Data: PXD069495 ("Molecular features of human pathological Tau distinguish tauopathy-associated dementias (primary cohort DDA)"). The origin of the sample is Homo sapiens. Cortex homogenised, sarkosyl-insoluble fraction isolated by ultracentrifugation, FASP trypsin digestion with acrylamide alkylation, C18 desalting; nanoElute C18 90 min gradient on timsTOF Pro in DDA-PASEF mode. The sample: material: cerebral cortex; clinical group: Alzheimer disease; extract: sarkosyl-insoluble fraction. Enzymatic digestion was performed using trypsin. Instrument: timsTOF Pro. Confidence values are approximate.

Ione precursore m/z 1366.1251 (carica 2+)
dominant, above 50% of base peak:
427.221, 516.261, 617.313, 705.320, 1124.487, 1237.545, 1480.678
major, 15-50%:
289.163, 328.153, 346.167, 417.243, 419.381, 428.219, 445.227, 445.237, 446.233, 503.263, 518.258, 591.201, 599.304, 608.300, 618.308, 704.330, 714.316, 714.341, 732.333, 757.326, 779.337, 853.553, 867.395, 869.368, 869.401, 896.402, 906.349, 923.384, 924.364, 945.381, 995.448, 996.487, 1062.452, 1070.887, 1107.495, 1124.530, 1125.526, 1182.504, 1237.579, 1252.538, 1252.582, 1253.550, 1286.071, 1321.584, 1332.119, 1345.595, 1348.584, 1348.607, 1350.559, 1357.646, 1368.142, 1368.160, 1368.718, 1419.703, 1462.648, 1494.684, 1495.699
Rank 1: [Carbamyl]-TTTVATDYDNIEIQQQYSDVNNR
Estimated confidence: unlikely, 35%
Annotation:
ion	m/z
y2	289.163
b4-H2O	428.219
b6	618.308
y6	704.330
y7	867.395
b8	896.402
y8	995.448
b12-NH3	1350.559
b13-H2O	1462.648
b13	1480.678